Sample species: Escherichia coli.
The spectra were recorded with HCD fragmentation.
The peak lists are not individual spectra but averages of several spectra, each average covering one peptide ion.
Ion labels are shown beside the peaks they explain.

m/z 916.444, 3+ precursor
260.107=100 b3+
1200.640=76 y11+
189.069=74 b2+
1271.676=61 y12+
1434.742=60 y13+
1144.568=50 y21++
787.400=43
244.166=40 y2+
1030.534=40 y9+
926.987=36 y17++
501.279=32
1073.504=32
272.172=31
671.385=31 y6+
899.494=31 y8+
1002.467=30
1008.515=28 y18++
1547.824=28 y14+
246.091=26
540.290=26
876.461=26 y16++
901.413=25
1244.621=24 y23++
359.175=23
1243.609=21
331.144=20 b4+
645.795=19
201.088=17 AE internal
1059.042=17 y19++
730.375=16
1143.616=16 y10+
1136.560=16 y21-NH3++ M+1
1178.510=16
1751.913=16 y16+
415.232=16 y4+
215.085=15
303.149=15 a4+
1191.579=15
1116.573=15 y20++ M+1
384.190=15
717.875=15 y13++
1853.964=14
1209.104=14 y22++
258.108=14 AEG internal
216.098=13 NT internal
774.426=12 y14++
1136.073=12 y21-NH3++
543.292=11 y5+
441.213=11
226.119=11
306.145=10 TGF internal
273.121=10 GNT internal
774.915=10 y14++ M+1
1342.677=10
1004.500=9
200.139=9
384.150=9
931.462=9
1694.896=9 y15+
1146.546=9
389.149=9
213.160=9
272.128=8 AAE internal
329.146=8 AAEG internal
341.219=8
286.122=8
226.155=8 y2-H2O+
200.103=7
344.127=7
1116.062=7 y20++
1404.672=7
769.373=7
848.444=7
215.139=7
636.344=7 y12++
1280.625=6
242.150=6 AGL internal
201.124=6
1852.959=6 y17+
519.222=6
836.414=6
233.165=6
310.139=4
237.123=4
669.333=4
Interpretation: GMAAEGNTYTGFLYAGLMIDKQGNPK
Confidence: almost certain
Alternatives: none found
PTMs: none | Chemical formula: C121H187N31O38S2 | Organism: Escherichia coli | Residues the ladder does not order: G1-M2, I19-D20, G23-N24, P25-K26